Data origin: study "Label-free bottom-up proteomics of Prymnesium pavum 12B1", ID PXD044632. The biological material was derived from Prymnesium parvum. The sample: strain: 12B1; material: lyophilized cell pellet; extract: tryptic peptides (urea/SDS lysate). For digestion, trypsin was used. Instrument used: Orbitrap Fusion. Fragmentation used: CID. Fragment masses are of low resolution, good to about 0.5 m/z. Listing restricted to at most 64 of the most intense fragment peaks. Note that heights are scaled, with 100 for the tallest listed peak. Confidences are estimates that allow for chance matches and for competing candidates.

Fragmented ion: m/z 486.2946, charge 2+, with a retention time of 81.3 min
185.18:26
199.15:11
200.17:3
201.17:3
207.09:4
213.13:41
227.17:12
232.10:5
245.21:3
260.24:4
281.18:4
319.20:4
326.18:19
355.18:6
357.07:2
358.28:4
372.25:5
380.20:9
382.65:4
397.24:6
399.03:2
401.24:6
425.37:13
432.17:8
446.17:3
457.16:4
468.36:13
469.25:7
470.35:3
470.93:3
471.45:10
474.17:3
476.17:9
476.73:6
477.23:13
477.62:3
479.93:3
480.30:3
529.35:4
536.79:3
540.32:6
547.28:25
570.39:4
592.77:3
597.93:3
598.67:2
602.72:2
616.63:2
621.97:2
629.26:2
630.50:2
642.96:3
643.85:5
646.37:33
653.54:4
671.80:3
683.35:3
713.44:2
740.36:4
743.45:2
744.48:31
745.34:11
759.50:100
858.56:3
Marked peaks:
mz,ion
232.10,y2 +GR
319.20,y3 +S
432.17,y4 +L
547.28,y5 +D
646.37,y6 +V
759.50,y7 +L
380.20,y7 2+
858.56,y8 +V
213.13,b2 +LV
326.18,b3 +L
425.37,b4 +V
540.32,b5 +D
653.54,b6 +L
740.36,b7 +S
629.26,y6-NH3
185.18,a2
477.23,precursor-H2O 2+
Ranking:
1. LVLVDLSGR 99%
Monoisotopic mass: 970.5811 Da | Bond coverage: 7 of 8